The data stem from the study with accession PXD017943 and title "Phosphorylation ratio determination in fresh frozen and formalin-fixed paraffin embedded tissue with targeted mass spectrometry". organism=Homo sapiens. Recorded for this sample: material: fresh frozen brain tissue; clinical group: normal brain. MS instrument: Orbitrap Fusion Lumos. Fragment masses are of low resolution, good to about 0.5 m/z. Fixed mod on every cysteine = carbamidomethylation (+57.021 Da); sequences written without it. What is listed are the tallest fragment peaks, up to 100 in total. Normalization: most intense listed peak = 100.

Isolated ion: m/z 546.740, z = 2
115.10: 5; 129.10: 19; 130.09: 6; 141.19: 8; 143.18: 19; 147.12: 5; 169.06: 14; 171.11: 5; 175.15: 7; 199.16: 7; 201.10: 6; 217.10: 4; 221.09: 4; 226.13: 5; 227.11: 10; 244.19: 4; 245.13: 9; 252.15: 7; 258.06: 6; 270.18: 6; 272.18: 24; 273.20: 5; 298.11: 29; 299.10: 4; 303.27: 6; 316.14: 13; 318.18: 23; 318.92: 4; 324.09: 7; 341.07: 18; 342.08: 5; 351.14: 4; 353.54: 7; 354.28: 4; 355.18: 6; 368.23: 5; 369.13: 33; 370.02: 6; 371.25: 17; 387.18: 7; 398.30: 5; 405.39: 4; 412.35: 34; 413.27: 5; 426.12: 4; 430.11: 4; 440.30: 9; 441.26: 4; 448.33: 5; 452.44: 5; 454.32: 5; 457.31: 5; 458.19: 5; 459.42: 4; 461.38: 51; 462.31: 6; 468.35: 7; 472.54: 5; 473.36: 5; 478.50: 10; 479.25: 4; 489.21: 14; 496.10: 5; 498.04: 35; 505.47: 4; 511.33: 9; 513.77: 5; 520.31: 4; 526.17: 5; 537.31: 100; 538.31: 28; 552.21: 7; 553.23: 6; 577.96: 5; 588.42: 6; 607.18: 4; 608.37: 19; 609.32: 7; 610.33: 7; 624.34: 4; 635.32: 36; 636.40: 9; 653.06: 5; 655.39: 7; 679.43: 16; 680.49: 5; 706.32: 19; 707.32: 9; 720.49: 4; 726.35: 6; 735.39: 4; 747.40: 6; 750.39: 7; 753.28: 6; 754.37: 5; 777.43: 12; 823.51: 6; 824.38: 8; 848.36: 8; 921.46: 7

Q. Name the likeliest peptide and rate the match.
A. EPAAAPDS(ph)VR 90%

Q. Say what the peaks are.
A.
m/z 537.31: b6
m/z 498.04: p-H3PO4^2
m/z 369.13: b4
m/z 298.11: b3
m/z 538.31: b6 isotope
m/z 318.18: y5-H2O^2
m/z 706.32: y6-H2O
m/z 227.11: b2
m/z 440.30: b5
m/z 848.36: y8-H2O
m/z 199.16: a2
m/z 175.15: y1
m/z 370.02: b4 isotope
m/z 270.18: a3
m/z 458.19: y4-H3PO4
m/z 351.14: b4-H2O

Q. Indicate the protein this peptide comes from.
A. TAF6-like RNA polymerase II p300/CBP-associated factor-associated factor 65 kDa subunit 6L (TAF6L, Q9Y6J9), residues 474 to 483.